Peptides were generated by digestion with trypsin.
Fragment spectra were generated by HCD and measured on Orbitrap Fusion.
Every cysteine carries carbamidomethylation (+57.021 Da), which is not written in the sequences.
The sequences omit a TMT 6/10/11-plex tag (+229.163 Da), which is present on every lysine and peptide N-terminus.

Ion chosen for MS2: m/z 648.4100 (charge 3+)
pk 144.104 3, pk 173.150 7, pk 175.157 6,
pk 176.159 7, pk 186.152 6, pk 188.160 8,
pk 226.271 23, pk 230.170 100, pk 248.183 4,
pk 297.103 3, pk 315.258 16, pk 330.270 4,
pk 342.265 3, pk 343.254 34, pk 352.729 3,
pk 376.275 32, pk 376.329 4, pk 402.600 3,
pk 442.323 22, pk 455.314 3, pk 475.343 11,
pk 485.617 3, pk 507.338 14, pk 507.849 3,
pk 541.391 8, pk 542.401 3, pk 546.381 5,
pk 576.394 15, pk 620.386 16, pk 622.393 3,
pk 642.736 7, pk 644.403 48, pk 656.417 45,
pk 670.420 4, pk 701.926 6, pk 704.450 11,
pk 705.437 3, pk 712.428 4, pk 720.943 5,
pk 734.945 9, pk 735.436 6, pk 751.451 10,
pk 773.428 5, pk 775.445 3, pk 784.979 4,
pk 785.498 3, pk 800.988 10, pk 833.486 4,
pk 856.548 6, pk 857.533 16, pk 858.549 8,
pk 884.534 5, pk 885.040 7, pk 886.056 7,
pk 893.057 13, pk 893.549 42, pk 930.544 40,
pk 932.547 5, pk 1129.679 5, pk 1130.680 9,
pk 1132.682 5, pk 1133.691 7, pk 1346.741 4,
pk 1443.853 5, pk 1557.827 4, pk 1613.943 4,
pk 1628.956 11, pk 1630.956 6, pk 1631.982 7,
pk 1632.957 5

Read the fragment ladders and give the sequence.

The neutral mass calculated from the precursor m/z 648.4100 and charge 3+ is 1942.208 Da.

We read the y series from the C-terminus, starting from water plus a proton (19.018):
y1 376.275: +357.257 = K(+229.16)
y2 475.343: +99.068 = V
y3 576.394: +101.051 = T
y4 704.450: +128.056 = Q
y5 833.486: +129.036 = E
y6 930.544: +97.058 = P
Gap between the last y ion and the whole peptide (MH+): 1012.67 = an open gap

The b series goes from the N-terminus, and its starting value is a proton (1.007):
b1 343.254: +342.247 = L/I with the terminal +229.16
b2 442.323: +99.069 = V
b3 541.391: +99.068 = V
b4 656.417: +115.026 = D

Across the two ladders, b 656.417 to the complement of y 930.544: 357.26 = K(+229.16)

The peptide that matches is LVVDKPEQTVK, with a calculated mass of 1942.207 Da. The masses do not tell L from I, so that choice is not read from the ladders.

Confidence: near certain
Peak annotations: 230.170 [whole tag] | 315.258 [a1] | 343.254 [b1] | 352.729 [y4++] | 376.275 [y1] | 442.323 [b2] | 475.343 [y2] | 507.338 [b5++] | 541.391 [b3] | 576.394 [y3] | 620.386 [b7++] | 642.736 [precursor-NH3+++] | 644.403 [y7++] | 656.417 [b4] | 701.926 [y8++] | 704.450 [y4] | 734.945 [b9++] | 751.451 [y9++] | 800.988 [y10++] | 833.486 [y5] | 930.544 [y6]